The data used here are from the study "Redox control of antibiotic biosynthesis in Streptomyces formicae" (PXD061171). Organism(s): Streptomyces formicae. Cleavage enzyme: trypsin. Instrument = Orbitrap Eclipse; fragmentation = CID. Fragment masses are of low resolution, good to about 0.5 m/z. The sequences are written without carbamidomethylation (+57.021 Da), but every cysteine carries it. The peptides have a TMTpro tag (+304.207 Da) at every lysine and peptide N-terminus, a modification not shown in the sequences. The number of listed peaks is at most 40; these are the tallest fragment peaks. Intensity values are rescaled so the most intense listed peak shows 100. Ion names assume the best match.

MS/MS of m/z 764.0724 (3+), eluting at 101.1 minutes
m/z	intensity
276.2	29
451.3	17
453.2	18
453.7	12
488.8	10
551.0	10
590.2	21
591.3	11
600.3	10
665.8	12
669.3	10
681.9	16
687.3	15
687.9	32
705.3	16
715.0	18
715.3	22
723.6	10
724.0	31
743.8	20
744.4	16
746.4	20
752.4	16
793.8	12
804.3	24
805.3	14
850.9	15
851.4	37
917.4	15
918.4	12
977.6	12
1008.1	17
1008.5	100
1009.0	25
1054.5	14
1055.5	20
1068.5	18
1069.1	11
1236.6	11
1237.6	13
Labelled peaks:
- y2, 276.2
- y5, 590.2
- y6, 705.3
- y7, 804.3
- y8, 917.4
- y9, 1054.5
- b7++, 488.8
- b9, 1236.6
- b10++, 687.9
- b11++, 743.8
- b13++, 851.4
- b16++, 1008.5
- y14++ or b12++, 793.8
- y5 isotope, 591.3
- y7 isotope, 805.3
Likeliest peptide: AETVEAAFLHLVDQADTR
Reliability: probable, 90%
Formula: C94[13C]7H161N25[15N]2O33
Error: +1.2 ppm
Cleavages seen: 7 of 17
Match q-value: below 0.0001
Protein: Putative ABC transporter ATP-binding protein (KY5_4521, A0A291QCW2)
Species: Streptomyces formicae
Neutral mass: 2289.195 Da